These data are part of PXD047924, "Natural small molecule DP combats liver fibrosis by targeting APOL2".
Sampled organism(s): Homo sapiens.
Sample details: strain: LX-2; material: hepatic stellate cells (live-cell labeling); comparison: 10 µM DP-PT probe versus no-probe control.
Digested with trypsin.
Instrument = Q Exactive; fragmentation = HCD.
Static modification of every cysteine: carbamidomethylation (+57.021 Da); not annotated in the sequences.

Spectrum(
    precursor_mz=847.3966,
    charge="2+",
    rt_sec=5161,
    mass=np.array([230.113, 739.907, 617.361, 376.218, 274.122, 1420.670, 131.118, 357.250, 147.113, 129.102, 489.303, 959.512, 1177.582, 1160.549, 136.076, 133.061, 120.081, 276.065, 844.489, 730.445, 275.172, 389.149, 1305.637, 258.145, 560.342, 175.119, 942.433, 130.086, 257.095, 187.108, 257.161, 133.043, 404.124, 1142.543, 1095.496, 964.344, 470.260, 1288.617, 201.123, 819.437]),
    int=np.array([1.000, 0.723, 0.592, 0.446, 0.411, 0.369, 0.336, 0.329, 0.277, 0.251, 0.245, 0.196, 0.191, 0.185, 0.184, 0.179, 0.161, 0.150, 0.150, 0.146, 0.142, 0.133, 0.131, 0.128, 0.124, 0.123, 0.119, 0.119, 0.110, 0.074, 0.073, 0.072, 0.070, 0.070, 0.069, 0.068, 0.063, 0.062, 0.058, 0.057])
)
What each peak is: 147.113 [y1] | 275.172 [y2] | 376.218 [y3] | 489.303 [y4] | 560.342 [y5] | 617.361 [y6] | 730.445 [y7] | 844.489 [y8] | 959.512 [y9] | 1177.582 [y10] | 1305.637 [y11] | 1420.670 [y12] | 274.122 [b2] | 389.149 [b3] | 964.344 [b7] | 129.102 [y1-H2O] | 130.086 [y1-NH3] | 257.161 [y2-H2O] | 258.145 [y2-NH3] | 1160.549 [y10-NH3] | 1288.617 [y11-NH3] | 230.113 [internal-TQ] | 276.065 [internal-CD] | 404.124 [internal-CDQ] | 133.043 [Imm-C(cam)]
Interpretation: ICDQW[+31.9898]DNLGALTQK
How sure: fairly high
Elemental formula: C71H112N20O26S | Calculated mass: 1692.7777 Da | Precursor mass error: +0.5 ppm | Cleavages seen: 12 of 13 | Observed mass: 1692.779 Da